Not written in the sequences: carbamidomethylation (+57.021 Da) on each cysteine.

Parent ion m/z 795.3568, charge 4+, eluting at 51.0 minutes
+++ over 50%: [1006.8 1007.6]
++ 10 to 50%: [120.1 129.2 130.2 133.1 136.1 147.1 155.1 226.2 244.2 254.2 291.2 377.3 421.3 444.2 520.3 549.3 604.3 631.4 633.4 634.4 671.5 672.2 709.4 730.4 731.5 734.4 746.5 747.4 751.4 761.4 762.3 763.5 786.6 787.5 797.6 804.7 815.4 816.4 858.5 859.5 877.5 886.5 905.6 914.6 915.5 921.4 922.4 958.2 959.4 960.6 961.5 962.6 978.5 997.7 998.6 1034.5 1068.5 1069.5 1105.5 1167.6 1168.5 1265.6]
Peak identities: 147.1 [y1] | 549.3 [y4] | 761.4 [y6] | 921.4 [y7] | 1034.5 [y8] | 1105.5 [y9] | 1265.6 [y10] | 804.7 [y13²⁺] | 914.6 [y15²⁺] | 1006.8 [y17²⁺] | 815.4 [b6] | 1068.5 [b9] | 1167.6 [b10] | 786.6 [b14²⁺] | 129.2 [y1-H2O] | 905.6 [y15-H2O²⁺] | 421.3 [y3 or b3-H2O] | 120.1 [immonium F] | 136.1 [immonium Y] | 762.3 [y6 M+1] | 922.4 [y7 M+1] | 1069.5 [b9 M+1] | 1168.5 [b10 M+1]
Possible peptides:
- YFKESCVPGVPSGYDNLCALCPDKNCK (0.99)
Mass error: -1.5 ppm
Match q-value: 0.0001
Order not shown by the fragments: Y1-C6, V7-G9, P11-S12, G13-Y14, D15-L17, P22-D23, K24-C26

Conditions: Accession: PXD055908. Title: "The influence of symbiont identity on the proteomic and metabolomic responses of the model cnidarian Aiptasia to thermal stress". Derived from Exaiptasia diaphana. Sample conditions: material: host tissue fraction (symbionts removed). Protein digestion was performed with trypsin. Acquisition: HCD on Orbitrap Fusion Lumos. Fragment tolerance: 0.5 m/z.